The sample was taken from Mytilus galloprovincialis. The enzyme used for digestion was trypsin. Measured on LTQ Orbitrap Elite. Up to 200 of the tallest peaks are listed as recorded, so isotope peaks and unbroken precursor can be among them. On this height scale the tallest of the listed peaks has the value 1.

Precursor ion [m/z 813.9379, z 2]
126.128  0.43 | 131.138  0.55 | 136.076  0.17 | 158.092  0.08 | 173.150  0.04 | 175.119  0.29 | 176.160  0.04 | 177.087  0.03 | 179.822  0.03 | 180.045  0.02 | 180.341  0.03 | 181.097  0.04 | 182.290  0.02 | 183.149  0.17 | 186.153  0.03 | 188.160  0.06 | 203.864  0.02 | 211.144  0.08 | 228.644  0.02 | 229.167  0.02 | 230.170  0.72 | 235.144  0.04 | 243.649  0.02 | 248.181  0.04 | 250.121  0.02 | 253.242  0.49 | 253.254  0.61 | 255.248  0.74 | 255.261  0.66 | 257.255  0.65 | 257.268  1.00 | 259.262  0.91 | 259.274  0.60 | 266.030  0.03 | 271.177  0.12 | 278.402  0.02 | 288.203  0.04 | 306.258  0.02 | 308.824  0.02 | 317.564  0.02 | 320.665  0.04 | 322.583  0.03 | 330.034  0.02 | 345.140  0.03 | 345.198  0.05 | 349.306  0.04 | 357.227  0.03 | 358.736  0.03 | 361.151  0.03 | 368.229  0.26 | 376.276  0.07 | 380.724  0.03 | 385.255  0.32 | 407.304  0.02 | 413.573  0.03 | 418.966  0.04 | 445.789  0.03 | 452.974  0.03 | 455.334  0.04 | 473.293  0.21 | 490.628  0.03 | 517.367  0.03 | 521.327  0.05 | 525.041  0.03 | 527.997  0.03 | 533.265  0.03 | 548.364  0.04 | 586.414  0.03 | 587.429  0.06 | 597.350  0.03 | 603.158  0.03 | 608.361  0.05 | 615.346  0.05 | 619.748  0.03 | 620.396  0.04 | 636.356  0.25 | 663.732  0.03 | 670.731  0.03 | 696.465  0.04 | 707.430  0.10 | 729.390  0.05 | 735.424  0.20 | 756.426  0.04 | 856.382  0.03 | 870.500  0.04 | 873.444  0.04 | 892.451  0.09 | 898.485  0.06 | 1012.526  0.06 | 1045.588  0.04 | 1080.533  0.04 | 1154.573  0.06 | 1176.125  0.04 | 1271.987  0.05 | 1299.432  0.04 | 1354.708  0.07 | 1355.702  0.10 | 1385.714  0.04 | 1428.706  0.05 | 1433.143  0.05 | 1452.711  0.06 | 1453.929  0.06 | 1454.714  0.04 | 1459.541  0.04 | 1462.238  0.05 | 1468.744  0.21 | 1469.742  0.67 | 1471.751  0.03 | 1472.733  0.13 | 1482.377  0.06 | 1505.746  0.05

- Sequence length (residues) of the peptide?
  11 residues long.

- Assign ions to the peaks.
  126.128 -> reporter ion; 131.138 -> reporter ion; 136.076 -> Y immonium; 158.092 -> y1-NH3; 175.119 -> y1; 230.170 -> whole tag; 271.177 -> y2-NH3; 288.203 -> y2; 368.229 -> y3-NH3; 385.255 -> y3; 473.293 -> b2; 608.361 -> a3; 615.346 -> y5; 636.356 -> b3; 707.430 -> a4; 729.390 -> y6; 735.424 -> b4; 756.426 -> y10 2+; 892.451 -> y7; 898.485 -> b5; 1012.526 -> b6; 1154.573 -> y9

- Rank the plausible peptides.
  DK[TMT6plex]YVYNTEPLR
ID confidence: 0.99
Runners-up: nothing close

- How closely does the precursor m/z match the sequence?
  Error in ppm: -0.2 (calculated m/z 813.9381).